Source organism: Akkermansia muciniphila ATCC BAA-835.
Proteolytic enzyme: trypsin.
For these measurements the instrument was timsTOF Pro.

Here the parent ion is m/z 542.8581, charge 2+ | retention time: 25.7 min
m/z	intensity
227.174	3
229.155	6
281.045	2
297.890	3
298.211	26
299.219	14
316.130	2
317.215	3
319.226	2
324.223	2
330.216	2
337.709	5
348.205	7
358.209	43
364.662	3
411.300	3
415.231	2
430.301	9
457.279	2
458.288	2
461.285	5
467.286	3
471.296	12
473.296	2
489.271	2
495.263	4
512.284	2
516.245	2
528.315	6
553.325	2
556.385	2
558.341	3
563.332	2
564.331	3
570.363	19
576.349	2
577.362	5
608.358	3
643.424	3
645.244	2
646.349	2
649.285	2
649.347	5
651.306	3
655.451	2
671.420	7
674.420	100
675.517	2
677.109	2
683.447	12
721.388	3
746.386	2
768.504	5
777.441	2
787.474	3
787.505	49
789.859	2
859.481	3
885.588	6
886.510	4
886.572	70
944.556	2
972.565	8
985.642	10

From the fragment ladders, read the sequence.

Precursor: m/z 542.8581; charge: 2+; neutral mass: 1083.702 Da.

y ions, from the C-terminus, starting at water plus a proton (19.018):
y? 317.215: +298.197 = an unassigned stretch
y? 430.301: +113.086 = L/I
y? 577.362: +147.061 = F
y? 674.420: +97.058 = P
y? 787.505: +113.085 = L/I
y? 886.572: +99.067 = V
y? 985.642: +99.070 = V
The whole peptide (MH+) lies 99.07 above the last y ion, matching V

b series read N-terminus first; origin at a proton (1.007):
b? 298.211: +297.204 = an unassigned stretch
b? 411.300: +113.089 = L/I
b? 768.504: +357.204 = an unassigned stretch
From the final b ion to the full peptide (MH+, water subtracted): 298.19 = an unassigned stretch

That gives VVVLPFL[298.197]; these steps do not settle the rest. Mass does not tell L from I, so L stands for either.

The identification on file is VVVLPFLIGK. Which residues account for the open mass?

Gap 298.197 -> IGK (298.200)
Whole peptide: calculated 1083.706 Da, measured 1083.702.

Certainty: 0.99
Peak annotations:
674.420: y6
886.572: y8
787.505: y7
358.209: LPF internal
298.211: b3
471.296: LPFL internal
985.642: y9
430.301: y4
528.315: PFLIG internal
577.362: y5
768.504: b7
337.709: y6^2
317.215: y3
227.174: LI internal
411.300: b4
457.279: VLPF internal